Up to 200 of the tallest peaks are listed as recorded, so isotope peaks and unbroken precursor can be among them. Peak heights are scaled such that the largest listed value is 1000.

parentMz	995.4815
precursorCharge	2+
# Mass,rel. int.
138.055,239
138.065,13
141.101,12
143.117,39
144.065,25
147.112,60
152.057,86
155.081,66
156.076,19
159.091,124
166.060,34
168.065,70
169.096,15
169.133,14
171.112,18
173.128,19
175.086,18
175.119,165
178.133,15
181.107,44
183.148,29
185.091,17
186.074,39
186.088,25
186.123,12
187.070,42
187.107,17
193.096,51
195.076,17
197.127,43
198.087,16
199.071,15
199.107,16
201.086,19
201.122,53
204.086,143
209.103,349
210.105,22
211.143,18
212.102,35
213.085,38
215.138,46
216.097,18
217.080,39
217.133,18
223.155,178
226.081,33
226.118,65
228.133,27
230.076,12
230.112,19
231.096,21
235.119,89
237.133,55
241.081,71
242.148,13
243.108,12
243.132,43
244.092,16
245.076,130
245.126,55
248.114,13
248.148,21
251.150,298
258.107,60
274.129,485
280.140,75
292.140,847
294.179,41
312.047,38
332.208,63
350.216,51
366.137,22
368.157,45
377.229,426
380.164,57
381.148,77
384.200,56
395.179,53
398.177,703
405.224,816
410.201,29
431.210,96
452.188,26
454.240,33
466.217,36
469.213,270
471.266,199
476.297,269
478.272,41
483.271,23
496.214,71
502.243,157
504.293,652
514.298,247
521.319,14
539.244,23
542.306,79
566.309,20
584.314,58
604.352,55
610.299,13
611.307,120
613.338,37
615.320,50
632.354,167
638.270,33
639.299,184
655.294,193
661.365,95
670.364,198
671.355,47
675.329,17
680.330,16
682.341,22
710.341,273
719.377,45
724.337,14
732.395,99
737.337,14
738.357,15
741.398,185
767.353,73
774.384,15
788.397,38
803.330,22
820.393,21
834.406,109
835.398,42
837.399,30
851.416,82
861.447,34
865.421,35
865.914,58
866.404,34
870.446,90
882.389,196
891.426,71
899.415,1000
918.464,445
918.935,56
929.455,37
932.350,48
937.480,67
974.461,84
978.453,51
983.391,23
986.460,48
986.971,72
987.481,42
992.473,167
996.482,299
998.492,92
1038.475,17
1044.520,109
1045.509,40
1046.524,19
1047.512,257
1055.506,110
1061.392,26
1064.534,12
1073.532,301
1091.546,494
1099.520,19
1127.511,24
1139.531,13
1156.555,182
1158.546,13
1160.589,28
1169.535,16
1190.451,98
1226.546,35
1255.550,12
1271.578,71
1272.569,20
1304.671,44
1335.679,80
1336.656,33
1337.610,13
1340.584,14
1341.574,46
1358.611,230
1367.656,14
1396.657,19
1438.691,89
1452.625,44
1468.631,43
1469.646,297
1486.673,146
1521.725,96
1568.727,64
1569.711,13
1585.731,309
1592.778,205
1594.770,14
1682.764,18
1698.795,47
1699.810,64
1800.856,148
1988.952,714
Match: GPHLVQSDGTVPFWAHAGN
Chance of being right: 99%
Close rivals: n/a
PTMs: none
Elemental formula: C90H128N26O26
Calculated mass: 1988.9493 Da
Mass error: -0.4 ppm
Share of listed intensity explained: 63%
Protein match: Protein ERGIC-53 (Lman1, Q9D0F3)
Taxon: Mus musculus
Precursor neutral mass: 1988.948 Da
Peptide ends: one end was not made by the enzyme
Assignments: 155.081 b2, 159.091 Imm-W, 169.133 internal VP-CO, 173.128 internal TV-CO, 181.107 internal AH-CO, 197.127 internal VP, 198.087 internal QS-H2O, 201.122 internal TV, 209.103 internal AH, 210.105 internal AH iso1, 216.097 internal QS, 217.133 internal PF-CO, 223.155 internal HL-CO, 228.133 internal VQ, 235.119 internal PH, 243.108 y3-H2O, 244.092 y3-NH3, 245.126 internal PF, 251.150 internal HL, 274.129 b3-H2O, 280.140 internal AHA, 292.140 b3, 350.216 internal HLV, 377.229 a4, 380.164 y4-H2O, 381.148 y4-NH3, 395.179 internal WAH, 398.177 y4, 405.224 b4, 431.210 internal PFW, 452.188 y5-NH3, 466.217 internal WAHA, 469.213 y5, 476.297 a5, 502.243 internal PFWA, 504.293 b5, 604.352 a6, 615.320 b6-NH3, 632.354 b6, 638.270 y6-NH3, 639.299 internal PFWAH, 655.294 y6, 710.341 internal PFWAHA, 719.377 b7, 834.406 b8, 865.421 b16^2, 882.389 y8-NH3, 891.426 b9, 899.415 y8, 929.455 b18^2, 974.461 b10-H2O, 986.460 parent-H2O^2, 986.971 parent-NH3^2, 987.481 parent-NH3^2 iso1, 992.473 b10, 998.492 y9, 1073.532 b11-H2O, 1091.546 b11, 1099.520 y10, 1139.531 y11-NH3, 1156.555 y11, 1271.578 y12, 1335.679 b13, 1340.584 y13-H2O, 1341.574 y13-NH3, 1358.611 y13, 1468.631 y14-H2O, 1469.646 y14-NH3, 1486.673 y14, 1521.725 b14, 1568.727 y15-NH3, 1585.731 y15, 1592.778 b15, 1698.795 y16, 1699.810 y16 iso1, 1800.856 b17

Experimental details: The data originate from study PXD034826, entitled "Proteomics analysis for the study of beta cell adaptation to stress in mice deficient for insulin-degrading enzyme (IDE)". Species: Mus musculus. Sample details: strain: NOD; material: pancreatic islets. Protein cleavage by trypsin. Run on timsTOF. Multiply charged fragments may be listed at their singly charged m/z, since the data were charge-deconvoluted.